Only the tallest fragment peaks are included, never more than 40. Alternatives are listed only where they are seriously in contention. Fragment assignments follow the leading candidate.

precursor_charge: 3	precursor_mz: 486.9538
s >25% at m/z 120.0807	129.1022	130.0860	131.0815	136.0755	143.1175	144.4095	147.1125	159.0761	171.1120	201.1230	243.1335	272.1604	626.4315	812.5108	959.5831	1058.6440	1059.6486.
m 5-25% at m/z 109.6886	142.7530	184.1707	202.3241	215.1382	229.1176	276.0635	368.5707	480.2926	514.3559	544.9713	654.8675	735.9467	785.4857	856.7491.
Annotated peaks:
| m/z | ion |
|---|---|
| 959.5831 | y7 |
| 143.1175 | internal-GI-CO |
| 120.0807 | imm(F) |
| 201.1230 | internal-EV-CO |
| 159.0761 | b2 |
| 130.0860 | y1-NH3 |
| 812.5108 | y6 |
| 129.1022 | y1-H2O |
| 171.1120 | internal-GI |
| 147.1125 | y1 |
| 243.1335 | internal-IE |
| 1059.6486 | y8 13C |
| 1058.6440 | y8 |
| 131.0815 | a2 |
| 626.4315 | y5 |
| 272.1604 | b3 |
| 215.1382 | internal-IE-CO |
| 480.2926 | y7(2+) |
| 229.1176 | internal-EV |
Putative peptide: TGIEVFWRPLLK
How sure: secure
Precursor mass error: +0.1 ppm | Intensity explained: 74% | Protein's organism: Sparus aurata | Measured neutral mass: 1457.840 Da | Stretches of unproven order: T1-G2, R8-L11

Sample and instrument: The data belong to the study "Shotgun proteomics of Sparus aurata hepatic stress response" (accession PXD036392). The analysed material came from Sparus aurata. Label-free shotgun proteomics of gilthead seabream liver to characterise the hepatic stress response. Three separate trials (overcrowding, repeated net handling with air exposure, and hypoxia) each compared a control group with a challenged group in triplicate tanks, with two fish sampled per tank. Conditions of this sample: material: liver; trial: net handling; time: 45 days. Cleavage enzyme: trypsin. For these measurements the instrument was Q Exactive.